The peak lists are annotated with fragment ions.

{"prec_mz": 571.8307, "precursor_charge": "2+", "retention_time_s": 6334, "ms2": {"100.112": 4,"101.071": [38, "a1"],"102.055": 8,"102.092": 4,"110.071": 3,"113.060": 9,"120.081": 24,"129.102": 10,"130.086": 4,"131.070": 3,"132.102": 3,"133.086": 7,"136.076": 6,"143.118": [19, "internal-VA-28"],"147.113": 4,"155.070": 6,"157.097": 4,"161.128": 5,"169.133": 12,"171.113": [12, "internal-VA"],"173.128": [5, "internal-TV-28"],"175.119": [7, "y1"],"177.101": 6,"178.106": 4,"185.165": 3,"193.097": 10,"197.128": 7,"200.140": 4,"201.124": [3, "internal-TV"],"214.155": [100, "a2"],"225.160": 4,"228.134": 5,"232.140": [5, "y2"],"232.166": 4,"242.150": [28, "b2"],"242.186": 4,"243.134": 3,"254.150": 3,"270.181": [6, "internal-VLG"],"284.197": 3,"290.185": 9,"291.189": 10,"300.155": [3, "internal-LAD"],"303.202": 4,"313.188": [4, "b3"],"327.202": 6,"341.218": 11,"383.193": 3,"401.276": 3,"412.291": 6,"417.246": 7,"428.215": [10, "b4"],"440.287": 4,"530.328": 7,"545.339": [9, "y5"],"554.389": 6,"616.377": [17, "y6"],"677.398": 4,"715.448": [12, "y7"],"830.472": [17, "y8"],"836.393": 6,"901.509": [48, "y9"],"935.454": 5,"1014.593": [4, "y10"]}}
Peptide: [Carbamidomethyl]-ALADVATVLGR
Match confidence: 0.80
Alternative assignments: anything else - 0.20

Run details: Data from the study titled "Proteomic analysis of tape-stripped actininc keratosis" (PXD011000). Species sampled: Homo sapiens. The sample: material: skin stratum corneum (tape strip); clinical group: actinic keratosis lesion. Protein digestion was performed with trypsin. Fragmentation by HCD; spectra measured on Q Exactive.